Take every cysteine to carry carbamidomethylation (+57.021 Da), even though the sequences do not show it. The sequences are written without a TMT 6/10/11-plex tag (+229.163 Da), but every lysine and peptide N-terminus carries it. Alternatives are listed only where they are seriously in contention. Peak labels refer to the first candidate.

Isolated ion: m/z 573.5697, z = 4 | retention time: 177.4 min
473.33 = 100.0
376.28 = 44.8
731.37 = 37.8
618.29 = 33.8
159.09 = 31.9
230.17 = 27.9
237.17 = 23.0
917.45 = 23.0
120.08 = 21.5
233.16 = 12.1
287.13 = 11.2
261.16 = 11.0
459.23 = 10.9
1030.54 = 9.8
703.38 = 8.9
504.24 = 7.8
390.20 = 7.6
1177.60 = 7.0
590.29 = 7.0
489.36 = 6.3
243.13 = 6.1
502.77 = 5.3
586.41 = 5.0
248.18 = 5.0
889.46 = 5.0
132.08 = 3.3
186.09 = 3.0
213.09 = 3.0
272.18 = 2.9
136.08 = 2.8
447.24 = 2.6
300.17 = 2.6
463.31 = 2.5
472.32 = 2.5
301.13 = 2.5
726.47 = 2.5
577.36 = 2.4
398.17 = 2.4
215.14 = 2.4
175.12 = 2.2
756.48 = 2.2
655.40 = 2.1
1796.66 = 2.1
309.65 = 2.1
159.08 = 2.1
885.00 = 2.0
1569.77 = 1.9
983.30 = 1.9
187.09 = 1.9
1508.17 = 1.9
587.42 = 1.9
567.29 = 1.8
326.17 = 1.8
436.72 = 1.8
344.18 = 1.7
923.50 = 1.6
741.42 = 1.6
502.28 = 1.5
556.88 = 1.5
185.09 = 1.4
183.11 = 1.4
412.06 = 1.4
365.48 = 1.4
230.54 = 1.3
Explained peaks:
376.28 → y1
473.33 → y2
237.17 → y2++
586.41 → y3
390.20 → b1
504.24 → b2
618.29 → b3
731.37 → b4
917.45 → b5
1030.54 → b6
1177.60 → b7
590.29 → a3
703.38 → a4
889.46 → a5
159.08 → int TG
186.09 → int GQ
215.14 → int LE-CO
233.16 → int LF-CO
243.13 → int LE
261.16 → int LF
272.18 → int LW-CO
287.13 → int TGQ
300.17 → int LW
326.17 → int LET-H2O
344.18 → int LET
447.24 → int WLF
120.08 → imm. F
159.09 → imm. W
230.17 → intact tag
Candidate: CNNLWLFLETGQLPK (99%)
Mods: only the fixed ones
Monoisotopic mass: 2290.2550 Da
Precursor mass error: -2.3 ppm
Share of listed intensity explained: 84%
Bond coverage: 10 of 14
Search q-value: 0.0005
Protein match: Transmembrane protein 141 (TMEM141, Q96I45)
Residues: 86-100
Taxon: Homo sapiens
Stretches of unproven order: L8-Q12

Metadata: In terms of species, the sample is from Homo sapiens. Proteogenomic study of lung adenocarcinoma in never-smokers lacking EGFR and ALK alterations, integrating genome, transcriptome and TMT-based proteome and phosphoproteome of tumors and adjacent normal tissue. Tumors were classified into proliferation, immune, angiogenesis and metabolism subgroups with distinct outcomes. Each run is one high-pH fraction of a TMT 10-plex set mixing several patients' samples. Sample details: material: lung tissue; clinical group: never-smoker lung adenocarcinoma without EGFR or ALK alteration; extract: tryptic peptides, high-pH reversed-phase fraction, global proteome; fraction: 21. enzyme=trypsin. Acquisition details: instrument Q Exactive, fragmentation HCD.